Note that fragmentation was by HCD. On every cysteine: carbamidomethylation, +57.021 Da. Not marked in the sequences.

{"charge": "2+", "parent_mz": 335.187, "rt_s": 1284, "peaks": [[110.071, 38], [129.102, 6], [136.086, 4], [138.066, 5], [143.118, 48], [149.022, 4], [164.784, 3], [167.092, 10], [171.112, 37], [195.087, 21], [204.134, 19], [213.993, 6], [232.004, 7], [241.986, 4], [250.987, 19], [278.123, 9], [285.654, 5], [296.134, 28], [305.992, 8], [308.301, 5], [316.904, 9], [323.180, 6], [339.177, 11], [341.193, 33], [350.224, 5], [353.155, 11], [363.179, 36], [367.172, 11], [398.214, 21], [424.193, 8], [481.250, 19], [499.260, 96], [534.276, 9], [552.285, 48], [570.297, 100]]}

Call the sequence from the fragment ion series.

The precursor has m/z 335.187 and charge 2+, which gives a neutral mass of 668.359 Da.

Series: y; read from: C-terminus; start: water plus a proton (19.018):
y2 204.134: +185.116 = possibly G + K (order not shown)
y3 341.193: +137.059 = H
y4 398.214: +57.021 = G
y5 499.260: +101.046 = T
y6 570.297: +71.037 = A
Final y -> MH+: 99.07 = V

From these steps alone: VATGH[185.116].

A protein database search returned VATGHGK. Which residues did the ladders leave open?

185.116 Da is GK, whose residues add up to 185.116.
Whole peptide: calculated 668.361 Da, measured 668.359.

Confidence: 99%
Fragment matches:
570.297: y(6)
499.260: y(5)
552.285: y(6)-H2O
143.118: a(2)
110.071: H immonium
171.112: b(2)
341.193: y(3)
296.134: TGH internal
398.214: y(4)
195.087: GH internal
204.134: y(2)
481.250: y(5)-H2O
367.172: ATGH internal
353.155: TGHG internal
167.092: GH-CO internal
278.123: TGH-H2O internal
323.180: y(3)-H2O
129.102: y(1)-H2O
285.654: y(6)^2